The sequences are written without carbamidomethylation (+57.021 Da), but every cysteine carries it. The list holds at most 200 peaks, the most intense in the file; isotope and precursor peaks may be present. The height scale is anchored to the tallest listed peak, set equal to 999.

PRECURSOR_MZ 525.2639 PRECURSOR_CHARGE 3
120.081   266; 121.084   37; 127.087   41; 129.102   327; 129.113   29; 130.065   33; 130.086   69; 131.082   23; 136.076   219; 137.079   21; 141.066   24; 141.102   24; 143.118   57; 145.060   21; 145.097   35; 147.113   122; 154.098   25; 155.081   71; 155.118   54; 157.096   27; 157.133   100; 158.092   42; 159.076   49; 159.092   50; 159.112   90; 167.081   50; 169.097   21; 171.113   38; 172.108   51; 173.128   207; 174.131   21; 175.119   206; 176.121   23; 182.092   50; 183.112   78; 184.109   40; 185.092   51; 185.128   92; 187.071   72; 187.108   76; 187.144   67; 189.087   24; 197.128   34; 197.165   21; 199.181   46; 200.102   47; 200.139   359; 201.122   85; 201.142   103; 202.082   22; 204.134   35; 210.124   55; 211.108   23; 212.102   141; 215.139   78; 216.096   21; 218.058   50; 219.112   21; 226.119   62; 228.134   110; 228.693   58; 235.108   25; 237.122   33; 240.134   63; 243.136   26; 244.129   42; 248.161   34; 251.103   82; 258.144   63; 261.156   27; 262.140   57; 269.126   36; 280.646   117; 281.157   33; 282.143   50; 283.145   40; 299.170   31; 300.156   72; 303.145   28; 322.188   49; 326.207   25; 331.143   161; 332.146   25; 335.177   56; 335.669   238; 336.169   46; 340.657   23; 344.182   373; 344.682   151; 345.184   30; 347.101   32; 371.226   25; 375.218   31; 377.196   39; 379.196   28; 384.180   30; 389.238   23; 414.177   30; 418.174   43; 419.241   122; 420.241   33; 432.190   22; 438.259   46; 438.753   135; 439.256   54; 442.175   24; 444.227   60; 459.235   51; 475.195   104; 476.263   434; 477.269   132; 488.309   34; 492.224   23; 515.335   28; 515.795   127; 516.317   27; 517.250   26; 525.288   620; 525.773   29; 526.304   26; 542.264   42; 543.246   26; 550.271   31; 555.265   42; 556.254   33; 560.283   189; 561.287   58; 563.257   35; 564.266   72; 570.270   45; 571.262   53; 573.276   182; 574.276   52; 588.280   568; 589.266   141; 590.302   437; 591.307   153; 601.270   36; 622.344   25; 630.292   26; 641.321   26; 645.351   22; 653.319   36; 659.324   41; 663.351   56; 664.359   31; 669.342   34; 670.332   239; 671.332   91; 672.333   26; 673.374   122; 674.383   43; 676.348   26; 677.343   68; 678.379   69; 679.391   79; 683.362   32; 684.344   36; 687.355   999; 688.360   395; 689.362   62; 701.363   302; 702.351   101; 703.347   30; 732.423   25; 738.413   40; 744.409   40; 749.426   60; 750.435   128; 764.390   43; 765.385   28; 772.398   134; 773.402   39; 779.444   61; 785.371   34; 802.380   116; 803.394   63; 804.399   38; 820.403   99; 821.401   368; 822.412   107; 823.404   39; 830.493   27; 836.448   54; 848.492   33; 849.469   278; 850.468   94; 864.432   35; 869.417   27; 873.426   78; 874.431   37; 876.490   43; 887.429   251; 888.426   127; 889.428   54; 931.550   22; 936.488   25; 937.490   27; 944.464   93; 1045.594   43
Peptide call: KECGILADPNGPFR (prob. 0.99)
Molecular formula: C68H108N20O21S
Precursor error: -1.3 ppm
Matched intensity: 52%
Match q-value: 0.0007
Measured neutral mass: 1572.770 Da
Peaks accounted for:
F immonium 120.081
F immonium iso1 121.084
internal GP-CO 127.087
R immonium 129.113
internal GI-CO 143.118
internal GP 155.081
internal LA-CO 157.133
y1-NH3 158.092
internal AD-CO 159.076
internal GI 171.113
y1 175.119
y1 iso1 176.121
internal PN-CO 184.109
internal LA 185.128
internal AD 187.071
y3++ 210.124
internal PN 212.102
internal CG 218.058
b2-H2O 240.134
b2 258.144
internal PNG 269.126
internal LAD 300.156
y2 322.188
internal CGI 331.143
internal CGI iso1 332.146
y6-NH3++ 335.669
y6-NH3++ iso1 336.169
y6++ 344.182
y6++ iso1 344.682
y6++ iso2 345.184
internal ECG 347.101
b3 418.174
y3 419.241
y3 iso1 420.241
internal CGIL 444.227
y4-NH3 459.235
b4 475.195
y4 476.263
y4 iso1 477.269
a5 560.283
a5 iso1 561.287
b5-H2O 570.270
b5-NH3 571.262
y5-NH3 573.276
y5-NH3 iso1 574.276
b5 588.280
y5 590.302
y5 iso1 591.307
y6-NH3 670.332
y6-NH3 iso1 671.332
y6-NH3 iso2 672.333
a6 673.374
a6 iso1 674.383
b6-H2O 683.362
b6-NH3 684.344
y6 687.355
y6 iso1 688.360
y6 iso2 689.362
b6 701.363
a7 744.409
b7 772.398
b7 iso1 773.402
y7 802.380
b8-H2O 869.417
y8 873.426
y8 iso1 874.431
b8 887.429
b8 iso1 888.426
b8 iso2 889.428

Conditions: Peptides were generated by digestion with trypsin. The spectra come from Q Exactive HF, and fragmentation was by HCD.